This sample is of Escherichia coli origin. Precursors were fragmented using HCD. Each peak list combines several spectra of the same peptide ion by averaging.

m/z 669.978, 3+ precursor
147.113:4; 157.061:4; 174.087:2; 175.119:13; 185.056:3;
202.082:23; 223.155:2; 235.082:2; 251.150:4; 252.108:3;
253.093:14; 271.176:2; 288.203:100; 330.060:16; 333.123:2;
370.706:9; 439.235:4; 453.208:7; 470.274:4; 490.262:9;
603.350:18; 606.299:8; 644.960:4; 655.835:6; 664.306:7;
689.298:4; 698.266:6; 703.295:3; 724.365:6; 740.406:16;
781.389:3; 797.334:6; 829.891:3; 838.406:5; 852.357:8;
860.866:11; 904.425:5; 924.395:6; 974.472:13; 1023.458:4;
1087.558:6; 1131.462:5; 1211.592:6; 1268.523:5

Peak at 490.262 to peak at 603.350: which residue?
Spacing 113.088 -> leucine or isoleucine (L/I), residue mass 113.084.

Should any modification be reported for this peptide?
No, there is none to report.

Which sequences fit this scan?
SNMNNHVGYNHHLSDIR (near certain, 99%)

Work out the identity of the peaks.
a2 174.09
y1 175.12
b2-NH3 185.06
b2 202.08
int(HL-CO) 223.16
int(HL) 251.15
int(NH) 252.11
y2-NH3 271.18
y2 288.20
b3 333.12
y6 2+ 370.71
y7 2+ 439.24
int(HLSD) 453.21
y4 490.26
y5 603.35
y10 2+ 606.30
y11 2+ 655.84
prec-NH3 3+ 664.31
b6 698.27
b12 2+ 703.30
y12 2+ 724.37
y6 740.41
y13 2+ 781.39
b7 797.33
y14-NH3 2+ 829.89
y14 2+ 838.41
b15-NH3 2+ 852.36
b15 2+ 860.87
y8-NH3 974.47
b10 1131.46
y10 1211.59
b11 1268.52